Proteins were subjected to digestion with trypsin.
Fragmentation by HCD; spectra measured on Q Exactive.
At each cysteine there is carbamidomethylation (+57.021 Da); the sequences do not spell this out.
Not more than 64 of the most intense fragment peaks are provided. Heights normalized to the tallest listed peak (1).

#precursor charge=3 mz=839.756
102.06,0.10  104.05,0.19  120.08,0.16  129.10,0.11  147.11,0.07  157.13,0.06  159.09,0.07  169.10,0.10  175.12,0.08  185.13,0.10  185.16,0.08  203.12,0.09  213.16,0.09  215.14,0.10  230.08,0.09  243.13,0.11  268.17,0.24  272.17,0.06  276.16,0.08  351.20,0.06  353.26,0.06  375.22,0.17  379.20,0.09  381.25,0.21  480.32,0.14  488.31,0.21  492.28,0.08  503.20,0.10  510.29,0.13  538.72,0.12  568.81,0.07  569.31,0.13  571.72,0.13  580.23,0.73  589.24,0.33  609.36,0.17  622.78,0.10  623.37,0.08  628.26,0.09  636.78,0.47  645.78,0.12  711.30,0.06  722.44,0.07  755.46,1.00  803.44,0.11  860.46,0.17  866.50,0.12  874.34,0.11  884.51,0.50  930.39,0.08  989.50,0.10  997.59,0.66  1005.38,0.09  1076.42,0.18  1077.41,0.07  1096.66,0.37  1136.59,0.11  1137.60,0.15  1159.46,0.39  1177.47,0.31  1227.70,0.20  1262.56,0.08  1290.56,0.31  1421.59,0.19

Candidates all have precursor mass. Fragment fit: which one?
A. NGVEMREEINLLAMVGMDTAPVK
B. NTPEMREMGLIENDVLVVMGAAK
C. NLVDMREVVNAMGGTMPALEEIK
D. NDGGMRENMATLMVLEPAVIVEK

D

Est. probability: 0.99
Ion assignments: y(1) (147.11) | y(2) (276.16) | y(3) (375.22) | y(4) (488.31) | y(7) (755.46) | y(8) (884.51) | y(9) (997.59) | y(10) (1096.66) | y(11) (1227.70) | b(2) (230.08) | b(8) (874.34) | b(9) (1005.38) | b(9)^2+ (503.20) | b(10) (1076.42) | b(10)^2+ (538.72) | b(11) (1177.47) | b(11)^2+ (589.24) | b(12) (1290.56) | b(12)^2+ (645.78) | b(13) (1421.59) | b(13)^2+ (711.30) | y(1)-H2O (129.10) | y(8)-H2O (866.50) | b(11)-H2O (1159.46) | b(11)-H2O^2+ (580.23) | b(12)-H2O^2+ (636.78) | a(12) (1262.56) | int PA (169.10) | int VL-CO (185.16) | int VL (213.16) | int TL (215.14) | int LE (243.13) | int PAV (268.17) | int PAVI (381.25) | int PAVIV (480.32) | int PAVIVE (609.36) | imm. E (102.06) | imm. M (104.05)